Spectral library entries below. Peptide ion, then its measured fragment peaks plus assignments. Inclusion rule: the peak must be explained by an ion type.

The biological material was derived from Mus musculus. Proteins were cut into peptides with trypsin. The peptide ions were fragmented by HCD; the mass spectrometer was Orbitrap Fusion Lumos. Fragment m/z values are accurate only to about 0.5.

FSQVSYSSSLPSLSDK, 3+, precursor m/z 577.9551
423.88=39 = y8^2 / 175.22=55 = y3^2 / 120.13=100 = immonium F
P(correct): 99%

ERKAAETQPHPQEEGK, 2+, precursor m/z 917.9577
687.52=29 = y6 / 685.62=49 = b6 / 667.50=39 = b6-H2O / 485.42=100 = b4 / 467.34=28 = b4-H2O /
462.59=82 = y4 / 414.41=36 = b3 / 258.39=25 = a2 / 147.20=48 = y1 / 129.16=90 = y1-H2O
P(correct): 99%